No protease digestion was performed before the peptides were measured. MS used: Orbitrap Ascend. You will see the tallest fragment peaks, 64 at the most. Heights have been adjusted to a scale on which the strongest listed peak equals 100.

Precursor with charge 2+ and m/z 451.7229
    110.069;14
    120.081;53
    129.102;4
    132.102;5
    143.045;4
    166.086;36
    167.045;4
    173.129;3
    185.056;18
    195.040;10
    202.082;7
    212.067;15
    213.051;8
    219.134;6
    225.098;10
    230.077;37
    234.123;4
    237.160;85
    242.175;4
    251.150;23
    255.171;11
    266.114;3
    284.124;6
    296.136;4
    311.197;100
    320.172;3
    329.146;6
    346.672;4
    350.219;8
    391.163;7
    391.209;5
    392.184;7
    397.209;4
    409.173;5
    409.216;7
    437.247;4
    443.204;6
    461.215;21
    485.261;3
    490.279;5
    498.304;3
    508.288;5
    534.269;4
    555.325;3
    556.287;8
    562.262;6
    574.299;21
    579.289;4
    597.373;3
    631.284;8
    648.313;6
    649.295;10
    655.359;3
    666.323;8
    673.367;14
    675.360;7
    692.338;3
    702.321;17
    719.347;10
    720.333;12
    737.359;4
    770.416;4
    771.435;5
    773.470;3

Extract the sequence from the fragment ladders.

The precursor has m/z 451.7229 and charge 2+, which gives a neutral mass of 901.431 Da.

y-ion ladder, read starting at the C-terminus, from H2O plus a proton (19.018):
y1 166.086: +147.068 = F
y 461.215: +295.129 = a gap (residues unknown)
y 574.299: +113.084 = L/I
y 673.367: +99.068 = V
How far from the last y ion to MH+? 229.07 = a gap that may be D + N (this step gives no order)

From a start of one proton (1.007), the b ions read from the N-terminal end:
b2 230.077: +229.070 = a gap that may be D + N (this step gives no order)
b3 329.146: +99.069 = V
b5 579.289: +250.143 = a gap that may be H + L/I (this step gives no order)
b6 666.323: +87.034 = S
b7 737.359: +71.036 = A
From the last b ion to the whole peptide (MH+ - H2O): 147.07 = F

b 579.289 plus y 461.215 differs from the neutral mass plus two protons by 137.06 = H

Putting the steps together: [229.070]VLHSAF. This is not a full sequence. L stands for leucine or isoleucine, which have the same mass.

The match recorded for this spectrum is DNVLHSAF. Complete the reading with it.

229.070 = DN (calculated 229.070)
Peptide mass: 901.429 Da (calculated).

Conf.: very high
Matched peaks:
m/z 110.069: imm H
m/z 120.081: imm F
m/z 166.086: y1
m/z 202.082: a2
m/z 212.067: b2-H2O
m/z 213.051: b2-NH3
m/z 225.098: int HS
m/z 230.077: b2
m/z 251.150: int LH
m/z 296.136: int HSA
m/z 329.146: b3
m/z 350.219: int VLH
m/z 443.204: prec-NH3++
m/z 461.215: y4
m/z 556.287: y5-H2O
m/z 562.262: b5-NH3
m/z 574.299: y5
m/z 579.289: b5
m/z 648.313: b6-H2O
m/z 649.295: b6-NH3
m/z 655.359: y6-H2O
m/z 666.323: b6
m/z 673.367: y6
m/z 719.347: b7-H2O
m/z 720.333: b7-NH3
m/z 737.359: b7